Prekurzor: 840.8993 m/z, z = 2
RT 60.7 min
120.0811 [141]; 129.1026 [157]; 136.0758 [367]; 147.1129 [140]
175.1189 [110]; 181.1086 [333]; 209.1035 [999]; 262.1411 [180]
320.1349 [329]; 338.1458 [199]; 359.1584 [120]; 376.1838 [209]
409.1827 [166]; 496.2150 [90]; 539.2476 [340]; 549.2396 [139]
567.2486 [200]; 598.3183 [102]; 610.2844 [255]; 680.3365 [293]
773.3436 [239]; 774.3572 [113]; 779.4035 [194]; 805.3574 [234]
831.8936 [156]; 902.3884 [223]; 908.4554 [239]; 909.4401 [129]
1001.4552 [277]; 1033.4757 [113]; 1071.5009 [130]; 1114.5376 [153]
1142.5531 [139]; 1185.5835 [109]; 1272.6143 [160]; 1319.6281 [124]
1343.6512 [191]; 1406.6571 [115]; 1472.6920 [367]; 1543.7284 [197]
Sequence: HAEASAIVEYAYNDK
Confidence: 0.99
Modifications: none
Elemental formula: C74H109N19O26
Precursor mass error: +2.9 ppm
Species: Homo sapiens
Precursor neutral mass: 1679.784 Da
Fragment annotation:
120.0811 [141] ?; 129.1026 [157] y1-H2O; 136.0758 [367] immonium Y; 147.1129 [140] y1
175.1189 [110] ?; 181.1086 [333] a2; 209.1035 [999] b2; 262.1411 [180] y2
320.1349 [329] b3-H2O; 338.1458 [199] b3; 359.1584 [120] y3-NH3; 376.1838 [209] y3
409.1827 [166] b4; 496.2150 [90] b5; 539.2476 [340] y4; 549.2396 [139] b6-H2O
567.2486 [200] b6; 598.3183 [102] ?; 610.2844 [255] y5; 680.3365 [293] b7
773.3436 [239] y6; 774.3572 [113] ?; 779.4035 [194] b8; 805.3574 [234] ?
831.8936 [156] precursor-H2O++; 902.3884 [223] y7; 908.4554 [239] b9; 909.4401 [129] ?
1001.4552 [277] y8; 1033.4757 [113] ?; 1071.5009 [130] b10; 1114.5376 [153] y9
1142.5531 [139] b11; 1185.5835 [109] y10; 1272.6143 [160] y11; 1319.6281 [124] ?
1343.6512 [191] y12; 1406.6571 [115] ?; 1472.6920 [367] y13; 1543.7284 [197] y14

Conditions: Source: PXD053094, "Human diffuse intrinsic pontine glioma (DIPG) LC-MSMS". organism=Homo sapiens. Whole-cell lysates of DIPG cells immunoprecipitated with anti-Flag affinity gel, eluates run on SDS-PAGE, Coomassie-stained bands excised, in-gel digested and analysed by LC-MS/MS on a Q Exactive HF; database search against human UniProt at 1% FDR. Sample details: material: anti-Flag immunoprecipitate from whole-cell lysate; extract: Flag affinity pull-down, SDS-PAGE gel bands. Digestion of the proteins employed trypsin. Fragment spectra were generated by HCD and measured on Q Exactive HF.